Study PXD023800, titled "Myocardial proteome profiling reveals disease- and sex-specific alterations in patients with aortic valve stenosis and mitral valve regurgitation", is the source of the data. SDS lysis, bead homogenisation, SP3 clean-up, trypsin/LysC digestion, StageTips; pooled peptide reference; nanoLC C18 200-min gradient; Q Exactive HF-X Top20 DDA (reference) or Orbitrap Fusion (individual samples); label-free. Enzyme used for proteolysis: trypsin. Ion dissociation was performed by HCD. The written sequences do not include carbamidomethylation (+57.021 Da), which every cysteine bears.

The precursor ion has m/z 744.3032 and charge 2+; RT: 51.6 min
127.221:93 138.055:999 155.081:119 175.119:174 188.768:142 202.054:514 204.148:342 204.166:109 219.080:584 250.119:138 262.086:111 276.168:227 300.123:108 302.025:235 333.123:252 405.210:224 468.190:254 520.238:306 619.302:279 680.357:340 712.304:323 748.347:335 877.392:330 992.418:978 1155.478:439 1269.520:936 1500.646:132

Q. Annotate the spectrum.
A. 175.119 y1 +R | 276.168 y2 +T | 405.210 y3 +E | 520.238 y4 +D | 619.302 y5 +V | 748.347 y6 +E | 877.392 y7 +E | 992.418 y8 +D | 1155.478 y9 +Y | 1269.520 y10 +N | 219.080 b2 +AM(+15.99) | 333.123 b3 +N | 155.081 b2-CH4SO | 712.304 prec-CH4SO++ | 262.086 int. M(+15.99)N

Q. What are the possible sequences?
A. AM(+15.99)NYDEEVDETR - near certain

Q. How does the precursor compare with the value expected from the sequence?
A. The computed m/z is 744.3014; the error is therefore +2.4 ppm.